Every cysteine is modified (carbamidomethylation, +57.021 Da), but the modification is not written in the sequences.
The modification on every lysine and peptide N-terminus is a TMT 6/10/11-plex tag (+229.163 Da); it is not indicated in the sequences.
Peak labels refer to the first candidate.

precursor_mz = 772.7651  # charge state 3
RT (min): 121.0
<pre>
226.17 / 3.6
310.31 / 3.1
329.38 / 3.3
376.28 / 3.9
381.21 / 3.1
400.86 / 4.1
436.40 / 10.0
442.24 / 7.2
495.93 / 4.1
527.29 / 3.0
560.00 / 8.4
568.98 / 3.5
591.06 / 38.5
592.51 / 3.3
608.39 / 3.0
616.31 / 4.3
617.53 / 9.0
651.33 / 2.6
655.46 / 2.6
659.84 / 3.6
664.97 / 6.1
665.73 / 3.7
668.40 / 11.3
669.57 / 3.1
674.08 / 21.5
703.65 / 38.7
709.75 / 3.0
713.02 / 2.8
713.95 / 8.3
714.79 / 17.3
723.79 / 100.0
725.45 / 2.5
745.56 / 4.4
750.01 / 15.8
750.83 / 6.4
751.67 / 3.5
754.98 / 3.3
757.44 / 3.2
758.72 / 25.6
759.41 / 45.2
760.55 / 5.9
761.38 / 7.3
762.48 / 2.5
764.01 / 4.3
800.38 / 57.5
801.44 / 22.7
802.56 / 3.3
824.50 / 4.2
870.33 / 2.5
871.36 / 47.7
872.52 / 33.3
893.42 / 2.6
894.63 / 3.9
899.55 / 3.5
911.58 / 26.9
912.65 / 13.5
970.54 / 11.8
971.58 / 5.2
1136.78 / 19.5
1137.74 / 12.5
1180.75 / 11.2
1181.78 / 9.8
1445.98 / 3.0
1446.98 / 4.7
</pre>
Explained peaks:
616.31: y6
800.38: y8
400.86: y8++
871.36: y9
436.40: y9++
970.54: y10
1180.75: y12
591.06: y12++
703.65: y14++
329.38: b1
442.24: b2
668.40: b4
824.50: b6
911.58: b7
1136.78: b9
617.53: b10++
674.08: b11++
1445.98: b12
723.79: b12++
759.41: b13++
899.55: b16++
608.39: b10-H2O++
664.97: b11-H2O++
714.79: b12-H2O++
750.01: b13-H2O++
669.57: b4 M+1
801.44: y8 M+1
872.52: y9 M+1
912.65: b7 M+1
971.58: y10 M+1
1137.74: b9 M+1
1181.78: y12 M+1
Candidate: VLPEVGSPQPLVAPSPDATGR
Estimated probability: 99%
Chemical formula: C100[13C]4H171N26[15N]O32 | Calculated mass: 2315.2688 Da | Precursor mass error: +2.0 ppm | Explained intensity: 81% | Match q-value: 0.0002

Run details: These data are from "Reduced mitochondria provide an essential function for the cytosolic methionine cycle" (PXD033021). Sampled organism(s): Paratrimastix pyriformis. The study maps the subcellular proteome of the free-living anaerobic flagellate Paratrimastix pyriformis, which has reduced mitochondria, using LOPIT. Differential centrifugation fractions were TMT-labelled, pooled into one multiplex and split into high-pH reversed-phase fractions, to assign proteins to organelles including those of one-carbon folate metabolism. Recorded for this sample: material: cells; tmt channels: differential centrifugation subcellular fractions (LOPIT). The protein sample was treated with trypsin for digestion. Fragmentation was carried out by CID, with Orbitrap Fusion as the instrument. Expect fragment mass errors of up to 0.5 m/z.